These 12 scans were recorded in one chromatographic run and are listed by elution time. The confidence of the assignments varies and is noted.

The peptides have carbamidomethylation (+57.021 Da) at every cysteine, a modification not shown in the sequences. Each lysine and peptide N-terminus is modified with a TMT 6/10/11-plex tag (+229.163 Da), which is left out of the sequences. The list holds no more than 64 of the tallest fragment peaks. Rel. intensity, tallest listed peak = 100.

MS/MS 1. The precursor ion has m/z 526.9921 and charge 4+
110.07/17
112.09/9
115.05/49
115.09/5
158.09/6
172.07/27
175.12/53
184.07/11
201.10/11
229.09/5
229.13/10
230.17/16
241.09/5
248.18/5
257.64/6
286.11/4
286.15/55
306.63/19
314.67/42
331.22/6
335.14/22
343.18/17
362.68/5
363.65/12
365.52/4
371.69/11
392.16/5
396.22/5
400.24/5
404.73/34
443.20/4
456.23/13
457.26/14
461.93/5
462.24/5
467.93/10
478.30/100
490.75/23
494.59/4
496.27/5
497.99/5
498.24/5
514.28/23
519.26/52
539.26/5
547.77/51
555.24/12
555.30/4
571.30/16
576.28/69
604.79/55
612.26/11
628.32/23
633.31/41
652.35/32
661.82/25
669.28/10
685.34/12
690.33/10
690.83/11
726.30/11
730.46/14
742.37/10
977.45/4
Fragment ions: 110.07 -> Imm-H, 112.09 -> Imm-R-NH3, 115.05 -> int. GG, 158.09 -> y1-NH3, 172.07 -> int. GGG, 175.12 -> y1, 229.09 -> int. GGGG, 230.17 -> cleaved tag, 331.22 -> b1, 365.52 -> y11+++, 396.22 -> y7-NH3++, 400.24 -> b2-H3PO4, 404.73 -> y7++, 456.23 -> y4, 457.26 -> b3-H3PO4, 462.24 -> y8++, 490.75 -> y9++, 514.28 -> b4-H3PO4, 519.26 -> y10++, 539.26 -> y11-NH3++, 547.77 -> y11++, 555.24 -> b3, 555.30 -> y5, 571.30 -> b5-H3PO4, 576.28 -> y12++, 604.79 -> y13++, 612.26 -> b4, 628.32 -> b6-H3PO4, 633.31 -> y14++, 652.35 -> y6, 661.82 -> y15++, 669.28 -> b5, 685.34 -> b7-H3PO4, 690.33 -> y16++, 690.83 -> y16++ 13C, 726.30 -> b6, 742.37 -> b8-H3PO4
First choice: TS[Phospho]GGGGGGGGGGGGDRPVSGHR (confidence 0.60); else T[Phospho]SGGGGGGGGGGGGDRPVSGHR (confidence 0.35)
The fragments leave the site open.
Protein's organism: Chlamydomonas reinhardtii

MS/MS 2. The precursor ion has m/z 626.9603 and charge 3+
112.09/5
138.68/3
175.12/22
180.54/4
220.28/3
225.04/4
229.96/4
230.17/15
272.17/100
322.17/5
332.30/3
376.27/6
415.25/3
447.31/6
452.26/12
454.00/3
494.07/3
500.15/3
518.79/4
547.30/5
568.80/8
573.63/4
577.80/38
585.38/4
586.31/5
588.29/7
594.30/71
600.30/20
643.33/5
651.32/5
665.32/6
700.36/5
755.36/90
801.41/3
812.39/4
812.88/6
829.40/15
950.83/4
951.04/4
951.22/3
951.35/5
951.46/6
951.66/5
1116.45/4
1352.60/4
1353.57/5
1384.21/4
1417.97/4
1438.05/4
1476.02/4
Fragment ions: 112.09 -> Imm-R-NH3, 175.12 -> y1, 230.17 -> cleaved tag, 272.17 -> y2, 415.25 -> b3, 452.26 -> y4-H3PO4, 586.31 -> b6, 594.30 -> prec-H3PO4+++, 643.33 -> b7, 665.32 -> b14++, 700.36 -> b8, 755.36 -> b16-H3PO4++, 801.41 -> a9, 829.40 -> b9
First choice: GGAGGGGGEGTGERPT[Phospho]PR (confidence 0.90)
Chemical formula: C69[13C]4H121N25[15N]O30P
Calculated mass: 1877.8584 Da
Protein's organism: Chlamydomonas reinhardtii
Order not shown by the fragments: G1-A3, G10-R14, P15-T16

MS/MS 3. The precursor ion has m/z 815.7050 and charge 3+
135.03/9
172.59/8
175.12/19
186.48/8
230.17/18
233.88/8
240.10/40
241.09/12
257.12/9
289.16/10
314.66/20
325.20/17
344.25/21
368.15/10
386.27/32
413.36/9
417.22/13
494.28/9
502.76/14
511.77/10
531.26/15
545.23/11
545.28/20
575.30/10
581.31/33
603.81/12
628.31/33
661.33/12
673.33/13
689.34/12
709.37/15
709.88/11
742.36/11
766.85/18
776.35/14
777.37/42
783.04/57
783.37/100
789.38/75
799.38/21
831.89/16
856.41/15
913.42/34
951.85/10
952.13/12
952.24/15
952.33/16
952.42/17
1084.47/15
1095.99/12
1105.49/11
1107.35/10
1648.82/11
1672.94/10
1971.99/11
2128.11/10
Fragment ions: 175.12 -> y1, 230.17 -> cleaved tag, 289.16 -> y3, 314.66 -> y8++, 325.20 -> b4-H3PO4++, 386.27 -> b1, 417.22 -> y5, 531.26 -> y7, 575.30 -> b12-H3PO4++, 603.81 -> b13-H3PO4++, 628.31 -> y8, 689.34 -> b16-H3PO4++, 742.36 -> y10, 766.85 -> b17++, 783.04 -> prec-H3PO4+++, 783.37 -> prec-H3PO4+++ 13C, 799.38 -> y11, 831.89 -> b21-H3PO4++, 856.41 -> y12, 913.42 -> y13, 1084.47 -> y16
First choice: RPPS[Phospho]SGGGGGAGGGGGGGGGGGPGGGAGGR (confidence 0.90); else RPPSS[Phospho]GGGGGAGGGGGGGGGGGPGGGAGGR (confidence 0.10)
The fragments leave the site open.
Chemical formula: C89[13C]4H151N37[15N]O38P
Calculated mass: 2444.0894 Da
Protein's organism: Chlamydomonas reinhardtii
Order not shown by the fragments: P2-G14, G26-A27

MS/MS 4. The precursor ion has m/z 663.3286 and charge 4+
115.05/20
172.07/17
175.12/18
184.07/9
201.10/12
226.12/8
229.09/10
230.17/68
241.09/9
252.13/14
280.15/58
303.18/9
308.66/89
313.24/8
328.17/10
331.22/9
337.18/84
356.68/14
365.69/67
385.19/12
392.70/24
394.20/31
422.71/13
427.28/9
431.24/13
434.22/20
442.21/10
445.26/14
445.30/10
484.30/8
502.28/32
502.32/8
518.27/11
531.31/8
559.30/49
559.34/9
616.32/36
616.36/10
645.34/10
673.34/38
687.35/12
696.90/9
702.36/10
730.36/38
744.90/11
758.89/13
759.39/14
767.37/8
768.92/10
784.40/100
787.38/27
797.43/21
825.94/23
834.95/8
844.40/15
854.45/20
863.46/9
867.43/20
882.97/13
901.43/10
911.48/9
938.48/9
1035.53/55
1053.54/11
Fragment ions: 115.05 -> int. GG, 172.07 -> int. GGG, 175.12 -> y1, 226.12 -> int. PQ, 229.09 -> int. GGGG, 230.17 -> cleaved tag, 303.18 -> y2, 331.22 -> b1, 392.70 -> y6++, 431.24 -> y3, 434.22 -> y7-H2O++, 445.26 -> b3, 502.28 -> b4, 518.27 -> y9-H2O++, 531.31 -> a5, 559.30 -> b5, 616.32 -> b6, 645.34 -> a7, 673.34 -> b7, 687.35 -> y5, 696.90 -> y10-H2O++, 702.36 -> a8, 730.36 -> b8, 759.39 -> a9, 767.37 -> y6-NH3, 768.92 -> y12-H3PO4++, 784.40 -> y6, 787.38 -> b9, 797.43 -> y13-H3PO4++, 825.94 -> y14-H3PO4++, 844.40 -> b10, 854.45 -> y15-H3PO4++, 882.97 -> y16-H3PO4++, 901.43 -> b11, 911.48 -> y17-H3PO4++, 938.48 -> y8-H2O, 1035.53 -> y9-H2O, 1053.54 -> y9
First choice: TGGGGGGGGGGGGGS[Phospho]KPATPQQQQR selected as M+1 (confidence 0.90)
Chemical formula: C98[13C]8H176N35[15N]2O40P
Calculated mass: 2648.2822 Da
Order not shown by the fragments: G12-K16, P17-T19

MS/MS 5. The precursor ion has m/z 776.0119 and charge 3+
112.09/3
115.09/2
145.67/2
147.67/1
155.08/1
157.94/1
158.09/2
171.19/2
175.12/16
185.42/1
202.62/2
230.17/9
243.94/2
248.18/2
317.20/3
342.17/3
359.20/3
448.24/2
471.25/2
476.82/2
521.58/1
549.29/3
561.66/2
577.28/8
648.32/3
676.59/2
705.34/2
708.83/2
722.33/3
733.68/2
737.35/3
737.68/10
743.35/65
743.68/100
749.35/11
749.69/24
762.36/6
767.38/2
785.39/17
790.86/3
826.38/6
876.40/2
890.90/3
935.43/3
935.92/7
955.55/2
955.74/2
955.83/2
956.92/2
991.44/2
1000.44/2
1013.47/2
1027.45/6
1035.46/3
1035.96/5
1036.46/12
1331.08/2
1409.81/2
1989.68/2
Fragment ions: 112.09 -> Imm-R-NH3, 155.08 -> int. PG, 158.09 -> y1-NH3, 175.12 -> y1, 230.17 -> cleaved tag, 317.20 -> b1, 342.17 -> y3-NH3, 359.20 -> y3, 448.24 -> b2, 471.25 -> y9++, 549.29 -> a3, 577.28 -> b3, 648.32 -> b4, 705.34 -> b5, 722.33 -> b16-H3PO4++, 743.35 -> prec-H3PO4+++, 743.68 -> prec-H3PO4+++ 13C, 762.36 -> b6, 767.38 -> y8-H2O, 785.39 -> y8, 790.86 -> y20-H3PO4++, 826.38 -> y21-H3PO4++, 876.40 -> b8, 890.90 -> y22-H3PO4++, 935.43 -> b21-H3PO4++, 935.92 -> b21-H3PO4++ 13C, 1027.45 -> b23-H3PO4++
First choice: SMEAGGGGGGGGGGS[Phospho]RPGSANPSR (confidence 0.90)
Chemical formula: C84[13C]4H146N32[15N]O37PS
Calculated mass: 2325.0120 Da
Protein's organism: Chlamydomonas reinhardtii
Order not shown by the fragments: G9-S15, P17-N21, P22-S23

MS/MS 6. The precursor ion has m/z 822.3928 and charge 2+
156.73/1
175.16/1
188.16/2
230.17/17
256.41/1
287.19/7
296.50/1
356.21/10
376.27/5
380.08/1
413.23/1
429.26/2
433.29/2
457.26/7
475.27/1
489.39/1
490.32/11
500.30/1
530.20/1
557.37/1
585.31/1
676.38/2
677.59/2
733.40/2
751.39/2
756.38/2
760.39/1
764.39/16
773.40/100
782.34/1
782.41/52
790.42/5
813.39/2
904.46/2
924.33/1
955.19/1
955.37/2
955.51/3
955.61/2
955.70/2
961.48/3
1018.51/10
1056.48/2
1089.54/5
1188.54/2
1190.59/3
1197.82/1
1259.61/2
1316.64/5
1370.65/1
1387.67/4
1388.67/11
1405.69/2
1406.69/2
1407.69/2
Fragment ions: 230.17 -> cleaved tag, 287.19 -> b1, 356.21 -> b2-H3PO4, 376.27 -> y1, 433.29 -> y2, 457.26 -> b3-H3PO4, 490.32 -> y3, 585.31 -> b5-H3PO4, 676.38 -> y5, 733.40 -> y6, 756.38 -> b8-H3PO4, 773.40 -> prec-H3PO4++, 790.42 -> y7, 904.46 -> y9, 961.48 -> y10, 1018.51 -> y11, 1056.48 -> b12-H3PO4, 1089.54 -> y12, 1190.59 -> y13, 1259.61 -> y14-H3PO4
First choice: GS[Phospho]TAGGGGGGGEGGK (confidence 0.98)
Chemical formula: C57[13C]8H109N18[15N]2O27P
Calculated mass: 1642.7718 Da
Protein's organism: Chlamydomonas reinhardtii
Order not shown by the fragments: G11-E12

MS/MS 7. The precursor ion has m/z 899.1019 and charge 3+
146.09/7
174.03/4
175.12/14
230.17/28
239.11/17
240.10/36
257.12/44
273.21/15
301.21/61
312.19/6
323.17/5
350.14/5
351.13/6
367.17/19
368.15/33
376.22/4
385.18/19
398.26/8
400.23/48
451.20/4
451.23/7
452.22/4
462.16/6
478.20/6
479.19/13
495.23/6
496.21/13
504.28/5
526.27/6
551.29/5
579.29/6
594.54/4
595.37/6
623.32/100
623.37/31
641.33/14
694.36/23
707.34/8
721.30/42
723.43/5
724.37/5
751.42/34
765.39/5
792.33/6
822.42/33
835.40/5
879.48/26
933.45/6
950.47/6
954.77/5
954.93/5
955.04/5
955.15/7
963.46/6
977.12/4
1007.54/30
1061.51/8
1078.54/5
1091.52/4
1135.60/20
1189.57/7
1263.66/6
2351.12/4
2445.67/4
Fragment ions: 175.12 -> y1, 230.17 -> cleaved tag, 257.12 -> int. QQ, 273.21 -> a1, 301.21 -> b1, 323.17 -> int. PPQ, 385.18 -> int. QQQ, 398.26 -> b2, 400.23 -> y3, 451.23 -> int. PPQQ, 526.27 -> y5-H3PO4, 579.29 -> int. PPQQQ, 595.37 -> a4, 623.32 -> y6-H3PO4, 623.37 -> b4, 694.36 -> y7-H3PO4, 707.34 -> int. PPQQQQ, 721.30 -> y6, 723.43 -> a5, 751.42 -> b5, 765.39 -> y8-H3PO4, 792.33 -> y7, 822.42 -> y9-H3PO4, 879.48 -> b6, 950.47 -> y10-H3PO4, 1007.54 -> b7, 1078.54 -> y11-H3PO4, 1135.60 -> b8, 1263.66 -> b9
First choice: APPQQQQQQQQQQGAAPGS[Phospho]PQR (confidence 0.99)
Chemical formula: C105[13C]4H177N37[15N]O40P
Calculated mass: 2694.2826 Da
Protein's organism: Chlamydomonas reinhardtii
Order not shown by the fragments: P3-Q4, Q10-A15, P17-S19, P20-Q21

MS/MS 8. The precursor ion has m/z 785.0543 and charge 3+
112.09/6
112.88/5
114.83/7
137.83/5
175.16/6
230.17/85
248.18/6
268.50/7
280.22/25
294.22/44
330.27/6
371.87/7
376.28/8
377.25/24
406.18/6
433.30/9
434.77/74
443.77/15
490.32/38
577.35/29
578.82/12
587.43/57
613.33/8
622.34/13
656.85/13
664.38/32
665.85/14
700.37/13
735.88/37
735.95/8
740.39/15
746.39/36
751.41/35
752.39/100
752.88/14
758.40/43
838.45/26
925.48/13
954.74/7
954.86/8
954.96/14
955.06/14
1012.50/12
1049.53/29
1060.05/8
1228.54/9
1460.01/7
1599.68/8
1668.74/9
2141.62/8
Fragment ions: 230.17 -> cleaved tag, 294.22 -> b1++, 376.28 -> y1, 377.25 -> b3-H3PO4++, 433.30 -> y2, 434.77 -> b4-H3PO4++, 490.32 -> y3, 577.35 -> y4, 578.82 -> b8-H3PO4++, 587.43 -> b1, 622.34 -> b9-H3PO4++, 664.38 -> y5, 665.85 -> b10-H3PO4++, 751.41 -> y6, 752.39 -> prec-H3PO4+++, 752.88 -> b12-H3PO4++, 838.45 -> y7, 925.48 -> y8, 1012.50 -> y9, 1668.74 -> y17-H3PO4
First choice: KPS[Phospho]DSSGGSSSSSSSGGK (confidence 0.85); else KPSDS[Phospho]SGGSSSSSSSGGK (confidence 0.05); else KPSDSS[Phospho]GGSSSSSSSGGK (confidence 0.05)
The fragments leave the site open.
Chemical formula: C83[13C]12H161N23[15N]3O40P
Calculated mass: 2352.1415 Da
Protein's organism: Chlamydomonas reinhardtii
Order not shown by the fragments: P2-S9

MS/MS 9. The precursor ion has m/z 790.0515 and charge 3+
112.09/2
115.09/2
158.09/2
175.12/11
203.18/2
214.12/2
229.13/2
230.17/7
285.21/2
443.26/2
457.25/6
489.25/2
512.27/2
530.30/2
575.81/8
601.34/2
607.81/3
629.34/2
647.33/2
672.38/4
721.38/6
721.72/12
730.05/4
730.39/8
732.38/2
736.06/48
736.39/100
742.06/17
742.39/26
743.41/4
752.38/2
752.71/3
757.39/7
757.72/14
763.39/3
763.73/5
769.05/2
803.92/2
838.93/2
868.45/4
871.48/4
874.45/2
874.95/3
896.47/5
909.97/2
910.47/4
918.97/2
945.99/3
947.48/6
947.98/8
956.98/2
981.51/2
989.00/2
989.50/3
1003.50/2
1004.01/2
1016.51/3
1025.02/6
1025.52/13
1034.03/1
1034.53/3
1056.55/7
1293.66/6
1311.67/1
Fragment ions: 112.09 -> Imm-R-NH3, 158.09 -> y1-NH3, 175.12 -> y1, 229.13 -> y2-NH3, 230.17 -> cleaved tag, 489.25 -> b7++, 530.30 -> y6, 601.34 -> y7, 607.81 -> b10-H3PO4++, 629.34 -> b5-CH4SO, 647.33 -> y15-H3PO4++, 672.38 -> y8, 743.41 -> y9, 757.39 -> prec-H3PO4+++, 757.72 -> prec-H3PO4+++ 13C, 868.45 -> y19-H3PO4++, 871.48 -> y10, 918.97 -> y20-H3PO4++, 947.48 -> y21-H3PO4++, 947.98 -> y21-H3PO4++ 13C, 1056.55 -> y12, 1293.66 -> y15-H3PO4
First choice: M[Oxidation]GTASQRPGT[Phospho]GQQAAAAAAAAR (confidence 0.98)
Chemical formula: C89[13C]4H160N32[15N]O35PS
Calculated mass: 2367.1317 Da
Protein's organism: Chlamydomonas reinhardtii
Order not shown by the fragments: M1-R7, P8-T10, G11-Q12

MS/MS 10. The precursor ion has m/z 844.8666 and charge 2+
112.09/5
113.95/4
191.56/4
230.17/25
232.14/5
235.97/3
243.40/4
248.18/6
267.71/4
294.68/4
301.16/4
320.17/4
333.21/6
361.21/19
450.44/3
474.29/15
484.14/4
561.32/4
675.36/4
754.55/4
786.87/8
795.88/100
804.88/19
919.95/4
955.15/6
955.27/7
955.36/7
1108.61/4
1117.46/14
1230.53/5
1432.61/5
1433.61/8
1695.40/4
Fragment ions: 112.09 -> Imm-R-NH3, 230.17 -> cleaved tag, 232.14 -> y2, 301.16 -> y3-H3PO4, 333.21 -> a1, 361.21 -> b1, 474.29 -> b2, 561.32 -> b3, 675.36 -> b5, 795.88 -> prec-H3PO4++, 1117.46 -> y15-H3PO4, 1230.53 -> y16-H3PO4
First choice: MLSGGGGGGGGSGES[Phospho]GR (confidence 0.75); else MLSGGGGGGGGS[Phospho]GESGR (confidence 0.10)
The fragments leave the site open.
Protein's organism: Chlamydomonas reinhardtii

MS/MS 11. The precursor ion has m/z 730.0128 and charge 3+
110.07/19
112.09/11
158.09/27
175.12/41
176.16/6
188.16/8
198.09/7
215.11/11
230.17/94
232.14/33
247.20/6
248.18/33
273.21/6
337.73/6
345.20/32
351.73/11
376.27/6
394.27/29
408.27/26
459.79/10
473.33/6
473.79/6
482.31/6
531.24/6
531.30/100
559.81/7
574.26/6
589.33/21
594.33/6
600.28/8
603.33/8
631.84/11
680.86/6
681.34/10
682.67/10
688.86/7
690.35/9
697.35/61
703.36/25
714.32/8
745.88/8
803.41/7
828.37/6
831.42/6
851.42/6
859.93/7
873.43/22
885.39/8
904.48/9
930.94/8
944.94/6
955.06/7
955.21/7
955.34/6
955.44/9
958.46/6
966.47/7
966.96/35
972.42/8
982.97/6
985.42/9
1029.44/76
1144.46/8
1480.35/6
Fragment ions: 112.09 -> Imm-R-NH3, 158.09 -> y1-NH3, 175.12 -> y1, 215.11 -> y2-NH3, 230.17 -> cleaved tag, 232.14 -> y2, 345.20 -> b1, 351.73 -> b2++, 408.27 -> b3++, 473.79 -> b4++, 531.30 -> b5++, 559.81 -> b6++, 594.33 -> b7-H2O++, 600.28 -> y8-H3PO4, 603.33 -> b7++, 631.84 -> b8++, 688.86 -> b10++, 697.35 -> prec-H3PO4+++, 714.32 -> y10-H3PO4, 745.88 -> b12++, 828.37 -> y12-H3PO4, 831.42 -> b15++, 851.42 -> b16-NH3++, 859.93 -> b16++, 873.43 -> y19-H3PO4++, 885.39 -> y13-H3PO4, 972.42 -> y14-H3PO4, 1029.44 -> y15-H3PO4, 1144.46 -> y16-H3PO4
First choice: DKLMDGSGGGGGGGGGGT[Phospho]GR (confidence 0.99)
Chemical formula: C78[13C]8H145N26[15N]2O34PS
Calculated mass: 2187.0145 Da
Protein's organism: Chlamydomonas reinhardtii
Order not shown by the fragments: G17-T18

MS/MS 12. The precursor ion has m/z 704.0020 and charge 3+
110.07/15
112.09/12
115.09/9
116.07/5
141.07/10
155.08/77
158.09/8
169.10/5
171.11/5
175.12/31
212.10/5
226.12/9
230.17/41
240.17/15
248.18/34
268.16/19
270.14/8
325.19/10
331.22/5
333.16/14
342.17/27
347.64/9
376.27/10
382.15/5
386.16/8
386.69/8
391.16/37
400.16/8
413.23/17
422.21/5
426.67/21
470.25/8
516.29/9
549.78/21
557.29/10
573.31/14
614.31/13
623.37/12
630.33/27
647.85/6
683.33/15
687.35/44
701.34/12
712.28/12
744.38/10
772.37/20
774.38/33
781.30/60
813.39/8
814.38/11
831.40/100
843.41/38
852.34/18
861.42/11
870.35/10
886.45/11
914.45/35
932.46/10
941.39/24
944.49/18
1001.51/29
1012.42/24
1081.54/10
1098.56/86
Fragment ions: 112.09 -> Imm-R-NH3, 155.08 -> int. PG, 158.09 -> y1-NH3, 169.10 -> int. AP, 171.11 -> int. GL, 175.12 -> y1, 226.12 -> int. APG, 230.17 -> cleaved tag, 268.16 -> int. PGL, 325.19 -> int. PGLG, 413.23 -> b3-H3PO4, 470.25 -> b4-H3PO4, 516.29 -> y6, 549.78 -> y14++, 557.29 -> b5-H3PO4, 573.31 -> y7, 614.31 -> b6-H3PO4, 630.33 -> y8, 687.35 -> y9, 701.34 -> b7-H3PO4, 712.28 -> b6, 772.37 -> b8-H3PO4, 774.38 -> y10, 781.30 -> b7-H2O, 813.39 -> y11-H2O, 814.38 -> y11-NH3, 831.40 -> y11, 843.41 -> b9-H3PO4, 852.34 -> b8-H2O, 870.35 -> b8, 914.45 -> b10-H3PO4, 941.39 -> b9, 944.49 -> y12, 1001.51 -> y13, 1012.42 -> b10, 1081.54 -> y14-NH3, 1098.56 -> y14
First choice: GGS[Phospho]GSGSAAAPGLGSGGGGGGGLR (confidence 0.90); else GGSGS[Phospho]GSAAAPGLGSGGGGGGGLR (confidence 0.10)
The fragments leave the site open.
Chemical formula: C78[13C]4H138N28[15N]O34P
Calculated mass: 2108.9803 Da
Protein's organism: Chlamydomonas reinhardtii
Order not shown by the fragments: G1-G6, S7-A8, G19-L23

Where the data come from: The sample under study is from Chlamydomonas reinhardtii. Flagella proteins separated by SDS-PAGE, in-gel trypsin digestion, TMT 6-plex labelling, high-pH reversed-phase fractionation (8 fractions) or Fe-NTA phosphopeptide enrichment; nanoLC C18 on Q Exactive Plus or Orbitrap Fusion. The sample: method: TMT 6-plex, Q Exactive Plus. Proteolysis: trypsin. MS/MS fragmentation: HCD.